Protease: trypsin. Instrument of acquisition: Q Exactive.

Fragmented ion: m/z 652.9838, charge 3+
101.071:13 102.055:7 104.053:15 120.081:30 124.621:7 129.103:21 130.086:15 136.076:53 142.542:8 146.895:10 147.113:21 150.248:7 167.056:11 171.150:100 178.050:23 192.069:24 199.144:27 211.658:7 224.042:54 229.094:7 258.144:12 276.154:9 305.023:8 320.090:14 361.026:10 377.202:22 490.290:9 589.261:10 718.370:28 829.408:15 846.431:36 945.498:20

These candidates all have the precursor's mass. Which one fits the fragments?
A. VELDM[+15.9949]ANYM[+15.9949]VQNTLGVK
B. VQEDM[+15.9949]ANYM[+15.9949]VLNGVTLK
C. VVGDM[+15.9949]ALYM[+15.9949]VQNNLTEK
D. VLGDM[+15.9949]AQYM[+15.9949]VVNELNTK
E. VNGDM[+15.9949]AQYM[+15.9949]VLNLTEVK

Choice C, VVGDM[+15.9949]ALYM[+15.9949]VQNNLTEK.

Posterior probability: 99%
Labelled peaks: 171.150 [a2] | 136.076 [Imm-Y] | 846.431 [y7] | 718.370 [y6] | 199.144 [b2] | 377.202 [y3] | 147.113 [y1] | 129.103 [y1-H2O] | 945.498 [y8] | 130.086 [y1-NH3] | 829.408 [y7-NH3] | 104.053 [Imm-M] | 320.090 [internal GDM[+15.9949]] | 101.071 [Imm-Q] | 258.144 [y2-H2O] | 589.261 [b6] | 490.290 [y4] | 276.154 [y2] | 229.094 [internal NN] | 102.055 [Imm-E]